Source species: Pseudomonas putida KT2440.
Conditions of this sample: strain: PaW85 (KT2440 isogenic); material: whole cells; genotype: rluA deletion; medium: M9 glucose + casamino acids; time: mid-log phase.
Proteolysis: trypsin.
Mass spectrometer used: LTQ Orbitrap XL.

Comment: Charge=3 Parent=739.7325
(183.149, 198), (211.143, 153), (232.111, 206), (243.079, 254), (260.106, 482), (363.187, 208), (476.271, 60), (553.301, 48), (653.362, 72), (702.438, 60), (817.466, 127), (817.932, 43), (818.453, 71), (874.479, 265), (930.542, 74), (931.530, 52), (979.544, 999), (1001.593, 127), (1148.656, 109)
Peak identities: {"183.149": "internal PI-CO", "211.143": "internal PI", "232.111": "a2", "260.106": "b2", "363.187": "y3", "476.271": "y4", "553.301": "internal PILND", "653.362": "y17(3+)", "702.438": "y6", "817.466": "y7", "817.932": "y14(2+)", "874.479": "y15(2+)", "930.542": "y8", "979.544": "y17(2+)", "1001.593": "y9", "1148.656": "y10"}
Candidate: VC[Carbamidomethyl]PILNDEKFALDLLLSEK (high)
Chemical formula: C100H165N23O31S | Precursor mass error: -0.3 ppm | Intensity explained: 90% | Backbone bonds with an ion: 10 of 18 | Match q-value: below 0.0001 | Observed mass: 2216.176 Da | Order not fixed by the main ion series: V1-C2, P3-I4, N6-K9, S17-K19